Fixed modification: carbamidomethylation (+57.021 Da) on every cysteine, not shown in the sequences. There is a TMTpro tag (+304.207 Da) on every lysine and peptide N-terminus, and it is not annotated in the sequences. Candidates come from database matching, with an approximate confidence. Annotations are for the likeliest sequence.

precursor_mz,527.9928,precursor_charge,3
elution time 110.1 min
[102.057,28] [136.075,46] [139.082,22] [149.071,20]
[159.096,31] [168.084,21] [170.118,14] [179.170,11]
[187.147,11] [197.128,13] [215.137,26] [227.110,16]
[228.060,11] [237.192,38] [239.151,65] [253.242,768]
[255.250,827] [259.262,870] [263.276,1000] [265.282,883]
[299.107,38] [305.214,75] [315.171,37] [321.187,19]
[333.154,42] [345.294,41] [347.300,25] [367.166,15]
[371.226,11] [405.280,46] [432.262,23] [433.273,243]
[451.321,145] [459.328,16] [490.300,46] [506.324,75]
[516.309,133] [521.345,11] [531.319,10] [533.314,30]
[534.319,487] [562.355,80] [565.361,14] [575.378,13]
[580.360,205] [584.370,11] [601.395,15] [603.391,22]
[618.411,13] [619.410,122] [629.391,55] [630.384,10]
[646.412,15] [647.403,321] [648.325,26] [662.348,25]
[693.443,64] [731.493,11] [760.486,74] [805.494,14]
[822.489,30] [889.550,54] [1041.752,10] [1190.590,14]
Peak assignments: 451.321 [y1+ +K], 580.360 [y2+ +E], 693.443 [y3+ +I], 822.489 [y4+ +E], 433.273 [b1+ +Q], 534.319 [b2+ +T], 647.403 [b3+ +L], 760.486 [b4+ +L], 562.355 [y2-H2O+], 516.309 [b2-H2O+], 629.391 [b3-H2O+], 630.384 [b3-NH3+], 405.280 [a1+], 506.324 [a2+], 619.410 [a3+], 305.214 [tag ion]
Ranking:
#1 QTLLEIEK - 0.99
Chemical formula: C59[13C]14H126N12[15N]4O21
Monoisotopic mass: 1580.9635 Da
Cleavages seen: 7 of 7

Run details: The sample derives from Cricetulus griseus. Sample conditions: run type: fraction series; strain: CHO-K1 GS; material: cells; extract: tryptic peptides, high pH reversed-phase fraction; fraction: fraction 3. The sample was digested using trypsin. The measurements were made on timsTOF Pro.